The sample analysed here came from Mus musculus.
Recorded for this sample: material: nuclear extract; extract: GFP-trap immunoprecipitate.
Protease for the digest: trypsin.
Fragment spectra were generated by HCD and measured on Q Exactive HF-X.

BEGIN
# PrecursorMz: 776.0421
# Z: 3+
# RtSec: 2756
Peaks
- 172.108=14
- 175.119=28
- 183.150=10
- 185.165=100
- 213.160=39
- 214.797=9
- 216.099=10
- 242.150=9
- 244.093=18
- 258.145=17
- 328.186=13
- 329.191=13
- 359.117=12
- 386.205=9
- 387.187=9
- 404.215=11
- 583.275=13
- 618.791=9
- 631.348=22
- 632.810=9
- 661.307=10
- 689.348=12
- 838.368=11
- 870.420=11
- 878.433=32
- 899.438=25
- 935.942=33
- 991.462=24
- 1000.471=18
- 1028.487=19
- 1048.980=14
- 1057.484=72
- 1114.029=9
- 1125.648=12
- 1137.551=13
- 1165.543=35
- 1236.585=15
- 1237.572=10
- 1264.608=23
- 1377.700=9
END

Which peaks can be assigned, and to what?
y3	404.215
y5	631.348
y7	899.438
y8	1028.487
y9	1165.543
y9^2	583.275
y10	1264.608
y10^2	632.810
y11	1377.700
y11^2	689.348
y14^2	878.433
y15^2	935.942
y17^2	1057.484
y18^2	1114.029
b2	213.160
b3	328.186
y2-H2O	258.145
y3-H2O	386.205
y3-NH3	387.187
y16-NH3^2	991.462
y17-NH3^2	1048.980
a2	185.165
SQ internal	216.099
IQ internal	242.150
DQ internal	244.093

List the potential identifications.
VLDQDSQYIVHEHMNIQEK - 0.99

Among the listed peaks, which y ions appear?
y3, y5, y7, y8, y9, y10, y11, y14, y15, y17 and y18.

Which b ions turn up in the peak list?
b2 and b3.

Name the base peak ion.
Ion a2 is the peak at m/z 185.165: the first 2 residues (VL), charge 1+, minus CO.

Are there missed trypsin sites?
Count: 0.